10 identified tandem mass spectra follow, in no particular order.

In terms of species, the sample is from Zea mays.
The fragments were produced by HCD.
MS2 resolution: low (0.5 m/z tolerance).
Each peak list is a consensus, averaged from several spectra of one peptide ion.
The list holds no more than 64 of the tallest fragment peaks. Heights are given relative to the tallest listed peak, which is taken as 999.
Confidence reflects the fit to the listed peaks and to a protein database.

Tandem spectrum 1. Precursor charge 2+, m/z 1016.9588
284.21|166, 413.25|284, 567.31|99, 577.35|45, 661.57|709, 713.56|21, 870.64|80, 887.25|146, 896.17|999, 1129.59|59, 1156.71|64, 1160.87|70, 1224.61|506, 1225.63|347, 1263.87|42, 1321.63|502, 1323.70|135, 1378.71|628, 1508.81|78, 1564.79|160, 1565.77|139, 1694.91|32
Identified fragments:
  896.17 y(17)++
  661.57 y(12)++
  1378.71 y(13)+
  1224.61 y(11)+
  1321.63 y(12)+
  1225.63 y(11)+ iso1
  1564.79 y(15)+
  887.25 y(17)-H2O++
  1565.77 y(15)+ iso1
  870.64 y(8)+
Top hit: LEPEGEGPPPC(cam)MYATASAR (0.90)

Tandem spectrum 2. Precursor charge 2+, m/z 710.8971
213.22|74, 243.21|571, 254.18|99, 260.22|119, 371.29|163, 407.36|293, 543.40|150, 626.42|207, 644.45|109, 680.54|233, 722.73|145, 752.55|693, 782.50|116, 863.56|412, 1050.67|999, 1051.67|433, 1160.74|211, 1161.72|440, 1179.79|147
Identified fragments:
  1050.67 y(9)+
  752.55 y(6)+
  243.21 b(2)+
  1161.72 y(10)-NH3+
  1051.67 y(9)+ iso1
  863.56 y(7)-NH3+
  407.36 y(3)+
  1160.74 y(10)-H2O+
  371.29 b(3)+
  782.50 b(7)-H2O+
Top hit: LEQGLQMLTIFK (0.90)

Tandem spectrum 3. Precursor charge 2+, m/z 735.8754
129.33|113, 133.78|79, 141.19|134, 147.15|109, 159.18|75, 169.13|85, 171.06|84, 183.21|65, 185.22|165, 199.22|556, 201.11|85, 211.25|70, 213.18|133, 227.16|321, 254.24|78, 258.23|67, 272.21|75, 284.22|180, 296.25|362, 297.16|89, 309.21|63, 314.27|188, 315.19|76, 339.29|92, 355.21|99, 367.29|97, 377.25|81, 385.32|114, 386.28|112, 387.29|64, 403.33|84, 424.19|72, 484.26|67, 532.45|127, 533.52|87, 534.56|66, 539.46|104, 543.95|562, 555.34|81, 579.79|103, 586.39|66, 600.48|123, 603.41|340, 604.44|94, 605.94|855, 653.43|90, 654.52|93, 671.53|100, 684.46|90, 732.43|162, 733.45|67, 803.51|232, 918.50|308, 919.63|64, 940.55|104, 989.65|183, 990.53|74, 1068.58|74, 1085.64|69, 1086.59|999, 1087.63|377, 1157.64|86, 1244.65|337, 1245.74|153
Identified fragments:
  1086.59 y(10)+
  543.95 y(10)++
  199.22 a(2)+
  1087.63 y(10)+ iso1
  296.25 b(3)-H2O+
  603.41 y(5)+
  1244.65 y(12)+
  227.16 b(2)+
  918.50 y(8)+
  803.51 y(7)+
  314.27 b(3)+
  989.65 y(9)+
  732.43 y(6)+
  1245.74 y(12)+ iso1
  532.45 y(4)+
  385.32 b(4)+
  147.15 y(1)+
  367.29 b(4)-H2O+
  604.44 y(5)+ iso1
  1157.64 y(11)+
  403.33 y(3)+
  990.53 y(9)+ iso1
  258.23 y(2)-NH3+
  733.45 y(6)+ iso1
  586.39 y(5)-NH3+
  919.63 y(8)+ iso1
Top hit: LLSAPADAEAEQQK (0.99)

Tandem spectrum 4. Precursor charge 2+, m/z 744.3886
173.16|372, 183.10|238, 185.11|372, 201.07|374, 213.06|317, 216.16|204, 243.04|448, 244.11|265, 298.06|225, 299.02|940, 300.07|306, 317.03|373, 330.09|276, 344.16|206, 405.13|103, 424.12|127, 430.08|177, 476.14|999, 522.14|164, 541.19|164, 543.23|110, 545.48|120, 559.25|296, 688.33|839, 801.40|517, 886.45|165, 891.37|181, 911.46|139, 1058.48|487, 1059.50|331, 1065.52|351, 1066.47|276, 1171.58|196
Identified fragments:
  476.14 y(4)+
  299.02 b(3)-H2O+
  688.33 y(6)+
  801.40 y(7)+
  1058.48 y(9)+
  317.03 b(3)+
  1059.50 y(9)+ iso1
  213.06 b(2)-NH3+
  559.25 b(5)+
  344.16 y(3)-H2O+
  1171.58 y(10)+
  430.08 b(4)+
  541.19 b(5)-H2O+
  911.46 y(8)-H2O+
Top hit: NDSLEQLIVNQSK (0.99)

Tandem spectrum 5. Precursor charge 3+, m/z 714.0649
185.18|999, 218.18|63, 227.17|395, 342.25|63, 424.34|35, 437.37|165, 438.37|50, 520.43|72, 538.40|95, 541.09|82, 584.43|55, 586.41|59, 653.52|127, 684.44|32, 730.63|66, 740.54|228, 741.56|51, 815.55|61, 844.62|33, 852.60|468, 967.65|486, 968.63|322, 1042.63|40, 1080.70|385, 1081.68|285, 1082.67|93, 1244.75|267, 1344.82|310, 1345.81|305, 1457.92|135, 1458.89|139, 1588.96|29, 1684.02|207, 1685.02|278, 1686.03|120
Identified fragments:
  185.18 a(2)+
  967.65 y(8)+
  852.60 y(7)+
  1080.70 y(9)+
  968.63 y(8)+ iso1
  1344.82 y(11)+
  1345.81 y(11)+ iso1
  1081.68 y(9)+ iso1
  1684.02 y(14)+
  1458.89 y(12)+ iso1
  1457.92 y(12)+
  541.09 y(9)++
  1042.63 b(9)-H2O+
Top hit: LVFPPELTYLDLSHNLIR (0.90)

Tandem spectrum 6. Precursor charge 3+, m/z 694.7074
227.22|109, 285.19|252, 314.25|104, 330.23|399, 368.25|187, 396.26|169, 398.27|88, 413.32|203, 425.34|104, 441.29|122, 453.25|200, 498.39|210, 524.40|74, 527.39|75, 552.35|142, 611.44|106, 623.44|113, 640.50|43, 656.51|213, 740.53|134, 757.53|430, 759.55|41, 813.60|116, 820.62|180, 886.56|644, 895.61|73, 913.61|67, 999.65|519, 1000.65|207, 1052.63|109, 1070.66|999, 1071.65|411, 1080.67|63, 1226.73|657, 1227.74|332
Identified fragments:
  1070.66 y(10)+
  1226.73 y(12)+
  886.56 y(8)+
  999.65 y(9)+
  757.53 y(7)+
  1071.65 y(10)+ iso1
  330.23 b(3)+
  1227.74 y(12)+ iso1
  656.51 y(6)+
  1000.65 y(9)+ iso1
  820.62 y(17)++
  740.53 y(7)-NH3+ or b(16)-H2O++
  1052.63 y(10)-H2O+
  611.44 b(6)-H2O+
  425.34 b(4)-H2O+
  895.61 b(10)-H2O+
  913.61 b(10)+
Top hit: N(deam)TLIEGGGIGVAIETATSHIK (0.90)

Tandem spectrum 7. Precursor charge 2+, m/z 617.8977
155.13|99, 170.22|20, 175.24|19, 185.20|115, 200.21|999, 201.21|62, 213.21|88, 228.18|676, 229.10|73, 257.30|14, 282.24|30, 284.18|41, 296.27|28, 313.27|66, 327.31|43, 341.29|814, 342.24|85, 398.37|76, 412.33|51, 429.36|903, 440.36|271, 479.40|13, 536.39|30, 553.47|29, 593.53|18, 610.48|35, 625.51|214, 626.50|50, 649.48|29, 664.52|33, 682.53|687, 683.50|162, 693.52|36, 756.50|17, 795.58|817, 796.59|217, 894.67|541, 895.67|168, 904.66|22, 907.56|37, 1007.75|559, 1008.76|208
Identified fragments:
  200.21 a(2)+
  429.36 y(4)+
  795.58 y(8)+
  341.29 b(3)+
  682.53 y(7)+
  228.18 b(2)+
  1007.75 y(10)+
  894.67 y(9)+
  440.36 b(4)+
  796.59 y(8)+ iso1
  625.51 y(6)+
  1008.76 y(10)+ iso1
  895.67 y(9)+ iso1
  683.50 y(7)+ iso1
  398.37 y(8)++
  626.50 y(6)+ iso1
  610.48 b(6)+
  664.52 y(7)-H2O+
  536.39 b(5)-NH3+
  553.47 b(5)+
  257.30 y(2)-H2O+
Top hit: NILVIGPVPGKK (0.99)

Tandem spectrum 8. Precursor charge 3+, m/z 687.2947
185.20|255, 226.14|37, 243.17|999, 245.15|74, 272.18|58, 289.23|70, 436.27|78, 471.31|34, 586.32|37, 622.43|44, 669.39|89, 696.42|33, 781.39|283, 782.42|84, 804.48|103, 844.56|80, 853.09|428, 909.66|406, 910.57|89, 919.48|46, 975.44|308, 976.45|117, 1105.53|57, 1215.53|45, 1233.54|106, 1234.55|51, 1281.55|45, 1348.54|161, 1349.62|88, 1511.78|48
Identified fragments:
  243.17 b(2)+
  853.09 y(14)++
  909.66 y(15)++
  975.44 y(8)+
  781.39 y(6)+
  1348.54 y(11)+
  976.45 y(8)+ iso1
  1233.54 y(10)+
  1349.62 y(11)+ iso1
  782.42 y(6)+ iso1
  844.56 y(14)-NH3++
  436.27 y(3)+
  289.23 y(2)-H2O+
  1234.55 y(10)+ iso1
  1215.53 y(10)-H2O+
  226.14 b(2)-NH3+
Top hit: LELVEQDEEGHC(cam)NAEC(cam)K (0.90)

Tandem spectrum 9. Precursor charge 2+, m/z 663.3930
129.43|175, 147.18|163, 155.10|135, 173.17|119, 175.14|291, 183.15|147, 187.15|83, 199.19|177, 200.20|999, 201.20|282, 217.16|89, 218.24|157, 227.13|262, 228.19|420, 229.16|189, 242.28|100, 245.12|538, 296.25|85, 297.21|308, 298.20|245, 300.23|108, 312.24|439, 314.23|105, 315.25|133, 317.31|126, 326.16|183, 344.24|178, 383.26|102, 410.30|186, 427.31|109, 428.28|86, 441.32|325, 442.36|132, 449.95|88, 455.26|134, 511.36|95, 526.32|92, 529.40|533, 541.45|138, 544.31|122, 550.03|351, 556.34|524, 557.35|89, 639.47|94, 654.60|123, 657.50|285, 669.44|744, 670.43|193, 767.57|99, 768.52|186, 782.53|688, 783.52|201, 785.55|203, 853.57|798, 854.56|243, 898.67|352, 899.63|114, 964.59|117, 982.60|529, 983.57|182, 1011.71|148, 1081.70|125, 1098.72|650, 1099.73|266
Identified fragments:
  200.20 a(2)+
  669.44 b(6)+
  1098.72 y(10)+
  529.40 y(5)+
  228.19 b(2)+
  898.67 y(8)+
  550.03 y(10)++
  297.21 b(3)-H2O+
  657.50 y(6)+
  1099.73 y(10)+ iso1
  785.55 y(7)+
  670.43 b(6)+ iso1
  768.52 y(7)-NH3+
  410.30 b(4)-H2O+
  147.18 y(1)+
  218.24 y(2)+
  1011.71 y(9)+
  541.45 b(5)+
  315.25 b(3)+
  317.31 y(3)+
  1081.70 y(10)-NH3+
  654.60 prec-H2O++
  899.63 y(8)+ iso1
  300.23 y(3)-NH3+
  767.57 y(7)-H2O+
  511.36 y(5)-H2O+
  639.47 y(6)-H2O+
  449.95 y(8)++
Top hit: NISLLQKPDVAK (0.99)

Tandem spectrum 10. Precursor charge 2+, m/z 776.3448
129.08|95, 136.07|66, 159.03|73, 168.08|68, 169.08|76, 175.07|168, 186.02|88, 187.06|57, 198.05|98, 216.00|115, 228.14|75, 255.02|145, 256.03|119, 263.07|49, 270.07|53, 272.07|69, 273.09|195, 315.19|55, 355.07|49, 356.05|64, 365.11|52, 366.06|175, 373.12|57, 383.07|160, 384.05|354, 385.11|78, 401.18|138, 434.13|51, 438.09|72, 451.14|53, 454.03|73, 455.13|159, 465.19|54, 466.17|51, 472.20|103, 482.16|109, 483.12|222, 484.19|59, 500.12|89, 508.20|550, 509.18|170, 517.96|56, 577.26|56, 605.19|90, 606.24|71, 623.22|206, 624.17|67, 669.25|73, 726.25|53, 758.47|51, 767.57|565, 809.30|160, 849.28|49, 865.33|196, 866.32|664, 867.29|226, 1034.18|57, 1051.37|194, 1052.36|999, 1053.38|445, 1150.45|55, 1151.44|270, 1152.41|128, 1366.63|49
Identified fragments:
  1052.36 y(9)+
  866.32 y(8)+
  767.57 prec-H2O++
  508.20 y(4)+
  1053.38 y(9)+ iso1
  384.05 b(4)-NH3+
  1151.44 y(10)+
  867.29 y(8)+ iso1
  483.12 b(5)-NH3+
  623.22 y(5)+
  273.09 b(3)+
  509.18 y(4)+ iso1
  175.07 y(1)+
  809.30 y(7)+
  383.07 b(4)-H2O+
  255.02 b(3)-H2O+
  401.18 b(4)+
  1152.41 y(10)+ iso1
  482.16 b(5)-H2O+
  472.20 a(5)+
  605.19 y(5)-H2O+
  500.12 b(5)+
  186.02 b(2)+
  385.11 b(4)-NH3+ iso1
  169.08 b(2)-NH3+
  669.25 b(6)-NH3+
  159.03 imm W
  168.08 b(2)-H2O+
  624.17 y(5)+ iso1
  484.19 b(5)-NH3+ iso1
  373.12 a(4)+
  726.25 b(7)-NH3+
  451.14 y(3)+
  434.13 y(3)-NH3+
  849.28 y(8)-NH3+
  1366.63 y(12)+
Top hit: QGSQVWGGEN(deam)GFER (0.99)